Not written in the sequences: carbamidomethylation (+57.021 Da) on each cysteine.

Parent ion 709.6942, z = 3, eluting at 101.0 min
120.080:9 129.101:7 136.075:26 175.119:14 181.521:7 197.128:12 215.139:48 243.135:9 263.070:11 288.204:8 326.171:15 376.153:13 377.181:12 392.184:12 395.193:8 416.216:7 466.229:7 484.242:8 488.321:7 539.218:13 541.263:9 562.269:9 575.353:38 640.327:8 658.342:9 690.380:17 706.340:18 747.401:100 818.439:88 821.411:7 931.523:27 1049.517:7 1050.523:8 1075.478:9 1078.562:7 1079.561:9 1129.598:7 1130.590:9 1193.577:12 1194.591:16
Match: EITSAGVYLDM[+15.9949]LAGDSSILR
Match probability: 0.99
Other candidates: -
Elemental formula: C91H151N23O33S
Calculated monoisotopic mass: 2126.0565 Da
Matched intensity: 79%
Bonds covered: 13 of 19
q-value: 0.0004
Protein match: SLH domain-containing protein (KIW84_022914, A0A9D4YFH8)
Protein positions: 297-316
Organism: Pisum sativum
Residues whose order the peaks leave open: E1-I2, T3-V7, S17-I18
Peak identities:
175.119 y1
288.204 y2
488.321 y4
575.353 y5
690.380 y6
747.401 y7
818.439 y8
931.523 y9
1078.562 y10
1193.577 y11
243.135 b2
658.342 b7
821.411 b8
1049.517 b10
326.171 b3-H2O
484.242 b5-H2O
541.263 b6-H2O
640.327 b7-H2O
215.139 a2
263.070 internal DM[+15.9949]
376.153 internal LDM[+15.9949]
392.184 internal YLD
539.218 internal YLDM[+15.9949]
136.075 imm Y
1050.523 b10 isotope
1079.561 y10 isotope

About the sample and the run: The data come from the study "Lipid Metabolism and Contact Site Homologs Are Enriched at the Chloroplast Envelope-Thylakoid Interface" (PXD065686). Origin (species): Lathyrus oleraceus. Sample conditions: material: chloroplast membrane fraction; extract: sucrose gradient membrane fraction, in-gel tryptic digest. Protease used: trypsin. Acquired on Orbitrap Eclipse.